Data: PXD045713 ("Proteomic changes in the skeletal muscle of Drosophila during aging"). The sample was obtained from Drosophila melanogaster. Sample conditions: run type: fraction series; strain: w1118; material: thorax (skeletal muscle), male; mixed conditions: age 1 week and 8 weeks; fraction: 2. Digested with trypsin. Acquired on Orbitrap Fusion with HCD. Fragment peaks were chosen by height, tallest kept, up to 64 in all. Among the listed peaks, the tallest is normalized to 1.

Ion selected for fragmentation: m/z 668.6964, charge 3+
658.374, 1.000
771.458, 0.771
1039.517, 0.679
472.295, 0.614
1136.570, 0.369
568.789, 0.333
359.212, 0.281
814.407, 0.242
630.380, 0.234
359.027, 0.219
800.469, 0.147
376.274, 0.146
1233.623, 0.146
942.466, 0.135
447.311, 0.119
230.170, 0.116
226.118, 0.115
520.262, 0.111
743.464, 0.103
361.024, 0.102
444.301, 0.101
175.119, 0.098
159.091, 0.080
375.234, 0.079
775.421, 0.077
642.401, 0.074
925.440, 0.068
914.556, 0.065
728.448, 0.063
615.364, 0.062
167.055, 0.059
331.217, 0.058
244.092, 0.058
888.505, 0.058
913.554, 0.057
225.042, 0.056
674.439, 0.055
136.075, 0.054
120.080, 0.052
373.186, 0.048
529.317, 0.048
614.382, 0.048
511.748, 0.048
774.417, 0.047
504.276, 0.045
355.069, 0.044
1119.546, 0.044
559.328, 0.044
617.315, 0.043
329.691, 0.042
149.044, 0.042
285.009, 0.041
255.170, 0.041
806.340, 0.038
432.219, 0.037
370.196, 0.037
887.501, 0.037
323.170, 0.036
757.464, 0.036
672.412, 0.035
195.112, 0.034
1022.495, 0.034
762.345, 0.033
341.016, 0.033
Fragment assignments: 175.119: y_1 | 375.234: y_3 | 504.276: y_4 | 814.407: y_6 | 942.466: y_7 | 1039.517: y_8 | 520.262: y_8++ | 1136.570: y_9 | 568.789: y_9++ | 1233.623: y_10 | 617.315: y_10++ | 359.212: b_1 | 472.295: b_2 | 658.374: b_3 | 771.458: b_4 | 925.440: y_7-NH3 | 1022.495: y_8-NH3 | 511.748: y_8-NH3++ | 1119.546: y_9-NH3 | 331.217: a_1 | 444.301: a_2 | 630.380: a_3 | 743.464: a_4 | 195.112: int. PP | 226.118: int. PQ | 323.170: int. PPQ | 373.186: int. PQF | 762.345: int. PPQFYE | 120.080: immonium F | 136.075: immonium Y | 159.091: immonium W | 230.170: whole tag
Candidate peptides:
  [TMT6plex]-ELWLPPPQFYELSR - high
Elemental formula: C94[13C]4H143N20[15N]O24 | Theoretical neutral mass: 2003.0719 Da | Source protein: GH04973p (Dmel\CG10194, Q9VIV6) | Residues: 232-245 | Species: Drosophila melanogaster | Observed mass: 2003.067 Da